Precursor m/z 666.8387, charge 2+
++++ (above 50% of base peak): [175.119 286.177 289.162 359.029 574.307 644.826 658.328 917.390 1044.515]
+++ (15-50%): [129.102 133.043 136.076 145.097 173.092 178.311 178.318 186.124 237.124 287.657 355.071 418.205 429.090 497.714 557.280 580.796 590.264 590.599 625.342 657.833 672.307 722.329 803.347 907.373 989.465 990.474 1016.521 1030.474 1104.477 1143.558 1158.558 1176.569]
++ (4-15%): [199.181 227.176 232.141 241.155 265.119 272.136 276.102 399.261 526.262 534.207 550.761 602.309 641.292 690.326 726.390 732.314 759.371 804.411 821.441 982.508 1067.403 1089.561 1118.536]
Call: TALLNMDRENR - near certain, 99%
Modified residues: none | Molecular formula: C53H93N19O19S | Share of listed intensity explained: 51% | Bond coverage: 7 of 10 | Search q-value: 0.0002 | Residues the ladder does not order: T1-A2, N5-D7
Fragment ions:
y_1 +R	175.12
y_2 +N	289.16
y_3 +E	418.21
y_4 +R	574.31
y_9^2	580.80
b_2 +TA	173.09
b_3 +L	286.18
b_4 +L	399.26
b_7 +NMD	759.37
b_9 +RE	1044.52
b_10 +N	1158.56
y_2-NH3	272.14
y_4-NH3	557.28
y_5-NH3	672.31
y_6-NH3	803.35
y_7-NH3	917.39
y_8-NH3	1030.47
y_9-NH3	1143.56
a_2	145.10
a_9	1016.52
p-H2O^2	657.83
p-NH3^2	658.33
int(LL-CO)	199.18
int(LL)	227.18

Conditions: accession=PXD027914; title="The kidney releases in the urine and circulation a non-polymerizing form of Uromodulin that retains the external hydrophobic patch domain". Sample from Homo sapiens. Sample conditions: method: Orbitrap Fusion Lumos, trypsin digest, EThcD. Protein cleavage by trypsin. Frag. method: HCD.